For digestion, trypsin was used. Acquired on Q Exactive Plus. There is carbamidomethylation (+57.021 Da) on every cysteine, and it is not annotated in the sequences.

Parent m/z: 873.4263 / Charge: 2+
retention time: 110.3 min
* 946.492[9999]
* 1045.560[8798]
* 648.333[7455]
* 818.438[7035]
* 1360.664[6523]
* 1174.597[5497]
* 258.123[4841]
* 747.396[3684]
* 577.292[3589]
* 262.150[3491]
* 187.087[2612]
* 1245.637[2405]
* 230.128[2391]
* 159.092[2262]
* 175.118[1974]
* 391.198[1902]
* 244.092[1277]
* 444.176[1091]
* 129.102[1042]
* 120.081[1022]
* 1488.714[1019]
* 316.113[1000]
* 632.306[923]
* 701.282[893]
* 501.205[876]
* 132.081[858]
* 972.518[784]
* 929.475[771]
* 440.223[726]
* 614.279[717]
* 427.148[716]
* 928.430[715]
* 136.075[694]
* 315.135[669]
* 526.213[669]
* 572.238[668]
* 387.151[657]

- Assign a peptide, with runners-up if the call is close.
  1. AWQDAEVQAVASVESR (secure)

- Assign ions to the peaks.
  159.092 immonium W, 175.118 y1, 230.128 a2, 244.092 internal-QD, 258.123 b2, 262.150 y2, 316.113 internal-DAE, 391.198 y3, 501.205 b4, 572.238 b5, 577.292 y5, 648.333 y6, 701.282 b6, 747.396 y7, 818.438 y8, 928.430 b8, 929.475 y9-NH3, 946.492 y9, 1045.560 y10, 1174.597 y11, 1245.637 y12, 1360.664 y13, 1488.714 y14

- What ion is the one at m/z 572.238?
  m/z 572.238 is assigned as b5, that is, the first 5 residues (AWQDA), charge 1+.

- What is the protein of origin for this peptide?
  G protein-regulated inducer of neurite outgrowth 3 (Gprin3, Q8BWS5), residues 307 to 322.

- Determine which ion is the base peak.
  m/z 946.492 is labelled y9, which refers to the last 9 residues (QAVASVESR), charge 1+.